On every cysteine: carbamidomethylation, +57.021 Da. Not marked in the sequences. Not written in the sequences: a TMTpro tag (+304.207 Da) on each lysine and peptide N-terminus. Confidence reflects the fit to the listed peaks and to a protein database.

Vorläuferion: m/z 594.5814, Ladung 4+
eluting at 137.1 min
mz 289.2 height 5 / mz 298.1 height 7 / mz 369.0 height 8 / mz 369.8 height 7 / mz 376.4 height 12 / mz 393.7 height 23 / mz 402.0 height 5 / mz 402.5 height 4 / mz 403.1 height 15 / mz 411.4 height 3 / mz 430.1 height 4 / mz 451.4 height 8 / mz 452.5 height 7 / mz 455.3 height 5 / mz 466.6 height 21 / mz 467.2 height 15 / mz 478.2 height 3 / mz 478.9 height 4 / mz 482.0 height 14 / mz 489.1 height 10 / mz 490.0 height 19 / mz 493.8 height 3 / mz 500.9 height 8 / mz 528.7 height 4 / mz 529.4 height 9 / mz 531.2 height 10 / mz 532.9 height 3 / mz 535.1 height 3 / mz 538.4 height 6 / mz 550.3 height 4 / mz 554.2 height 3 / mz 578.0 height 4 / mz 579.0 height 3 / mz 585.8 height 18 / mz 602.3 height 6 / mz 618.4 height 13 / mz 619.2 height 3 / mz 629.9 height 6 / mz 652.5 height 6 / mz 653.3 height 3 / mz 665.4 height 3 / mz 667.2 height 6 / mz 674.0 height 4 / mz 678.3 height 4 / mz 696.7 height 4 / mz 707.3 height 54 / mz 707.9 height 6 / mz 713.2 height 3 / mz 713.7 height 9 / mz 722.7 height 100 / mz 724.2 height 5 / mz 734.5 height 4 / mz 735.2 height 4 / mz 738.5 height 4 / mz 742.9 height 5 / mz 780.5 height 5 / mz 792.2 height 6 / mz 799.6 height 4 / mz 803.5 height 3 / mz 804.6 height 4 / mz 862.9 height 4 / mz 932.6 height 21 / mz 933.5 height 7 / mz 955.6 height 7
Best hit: IISWQPPEVIQQYLSGGR
Match probability: 99%
Modified residues: only the fixed ones | Chemical formula: C103[13C]7H172N26[15N]2O30 | Calculated mass: 2374.2970 Da | Precursor error: -0.2 ppm | Share of listed intensity explained: 30% | Cleavages seen: 7 of 17 | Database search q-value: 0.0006 | Source protein: SEC14-like protein 2 (Sec14l2, Q99J08) | Protein positions: 71-88 | Observed mass: 2374.296 Da
Fragment annotation:
289.2  y3
489.1  y5
780.5  y7
674.0  y12^2
722.7  y13^2
531.2  b2
618.4  b3
932.6  b5
619.2  b3 isotope
933.5  b5 isotope

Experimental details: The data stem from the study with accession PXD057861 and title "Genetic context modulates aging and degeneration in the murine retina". The biological material was derived from Mus musculus. Conditions of this sample: material: retina; mixed conditions: nine mouse strains at 4, 12 and 18 months, both sexes, plus pooled carrier channel. Cleavage enzyme: trypsin. Run on Orbitrap Eclipse, fragmented with CID. Fragment masses are of low resolution, good to about 0.5 m/z.